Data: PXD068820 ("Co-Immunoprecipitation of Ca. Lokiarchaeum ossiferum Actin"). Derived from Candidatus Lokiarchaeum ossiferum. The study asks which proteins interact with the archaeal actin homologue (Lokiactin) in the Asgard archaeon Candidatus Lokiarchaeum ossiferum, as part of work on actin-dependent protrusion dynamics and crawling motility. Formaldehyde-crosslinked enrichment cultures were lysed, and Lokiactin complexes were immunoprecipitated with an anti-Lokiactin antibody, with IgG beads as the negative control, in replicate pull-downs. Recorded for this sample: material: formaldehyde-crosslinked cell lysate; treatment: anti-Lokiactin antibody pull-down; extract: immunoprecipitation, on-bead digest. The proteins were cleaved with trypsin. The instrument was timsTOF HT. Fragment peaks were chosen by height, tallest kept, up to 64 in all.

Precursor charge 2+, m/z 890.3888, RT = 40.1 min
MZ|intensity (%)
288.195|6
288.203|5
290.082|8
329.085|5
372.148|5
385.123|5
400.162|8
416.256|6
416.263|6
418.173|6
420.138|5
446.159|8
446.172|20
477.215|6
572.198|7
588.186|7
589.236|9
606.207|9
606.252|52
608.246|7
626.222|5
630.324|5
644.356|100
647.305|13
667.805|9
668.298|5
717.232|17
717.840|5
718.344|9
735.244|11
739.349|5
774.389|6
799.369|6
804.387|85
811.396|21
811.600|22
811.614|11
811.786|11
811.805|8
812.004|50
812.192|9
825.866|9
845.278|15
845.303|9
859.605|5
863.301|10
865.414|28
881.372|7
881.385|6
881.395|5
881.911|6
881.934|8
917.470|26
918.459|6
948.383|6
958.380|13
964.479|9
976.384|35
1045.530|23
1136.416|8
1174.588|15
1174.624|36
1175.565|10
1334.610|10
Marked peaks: 288.20 (y2 +IR) | 416.26 (y3 +Q) | 644.36 (y5 +PM) | 804.39 (y6 +C[Carbamidomethyl]) | 917.47 (y7 +I) | 1045.53 (y8 +Q) | 1174.59 (y9 +E) | 1334.61 (y10 +C[Carbamidomethyl]) | 667.81 (y10^2) | 825.87 (y13^2 +C[Carbamidomethyl]GV) | 290.08 (b2 +EC[Carbamidomethyl]) | 446.17 (b4 +GV) | 606.21 (b5 +C[Carbamidomethyl]) | 735.24 (b6 +E) | 863.30 (b7 +Q) | 976.38 (b8 +I) | 1136.42 (b9 +C[Carbamidomethyl]) | 588.19 (b5-18) | 717.23 (b6-18) | 845.30 (b7-18) | 958.38 (b8-18) | 418.17 (a4) | 881.39 (precursor-18^2)
First choice: EC[Carbamidomethyl]GVC[Carbamidomethyl]EQIC[Carbamidomethyl]PMQIR
Posterior probability: 99%
Chemical formula: C70H118N22O24S4; Theoretical neutral mass: 1778.7572 Da; Share of listed intensity explained: 49%; Cleavages seen: 10 of 13; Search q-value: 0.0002; Protein match: 4Fe-4S ferredoxin-type domain-containing protein (NEF87_003656, A0ABY6HXS6); Species: Candidatus Lokiarchaeum; Residues the ladder does not order: G3-V4, P10-M11, I13-R14
Another precursor seems to contribute: YANQEPIVFANASAER, charge 2, m/z 890.44; its peaks: 606.25 (b5) | 718.34 (y7) | 865.41 (y8) | 1174.62 (y11)